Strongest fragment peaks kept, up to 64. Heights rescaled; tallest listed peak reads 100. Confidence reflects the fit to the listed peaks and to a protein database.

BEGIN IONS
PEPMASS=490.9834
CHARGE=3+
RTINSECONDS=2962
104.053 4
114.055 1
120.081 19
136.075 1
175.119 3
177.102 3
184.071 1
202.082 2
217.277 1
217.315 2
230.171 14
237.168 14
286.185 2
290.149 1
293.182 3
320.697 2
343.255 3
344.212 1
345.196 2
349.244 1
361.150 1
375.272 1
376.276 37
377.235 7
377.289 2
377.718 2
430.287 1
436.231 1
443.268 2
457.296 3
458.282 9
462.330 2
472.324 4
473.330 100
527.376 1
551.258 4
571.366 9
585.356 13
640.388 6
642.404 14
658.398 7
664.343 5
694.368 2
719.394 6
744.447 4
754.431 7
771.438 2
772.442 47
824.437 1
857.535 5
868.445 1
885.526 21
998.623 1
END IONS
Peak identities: 184.071 is internal SN-H2O, 202.082 is internal SN, 230.171 is cleaved tag, 237.168 is y2 2+, 345.196 is b1, 376.276 is y1, 430.287 is a2, 458.282 is b2, 473.330 is y2, 571.366 is b3, 640.388 is b4-H2O, 658.398 is b4, 744.447 is a5, 754.431 is b5-H2O, 772.442 is b5, 857.535 is a6, 885.526 is b6
Top candidate: (+229.16)-DILSNLIPK(+229.16) (almost certain)
Elemental formula: C62[13C]8H121N13[15N]2O18 | Monoisotopic mass: 1469.9223 Da | Mass error: +4.1 ppm

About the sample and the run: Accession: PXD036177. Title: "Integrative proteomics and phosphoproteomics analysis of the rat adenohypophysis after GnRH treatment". This sample is of Rattus norvegicus origin. Protein cleavage by trypsin. Fragmentation by HCD; spectra measured on Q Exactive HF.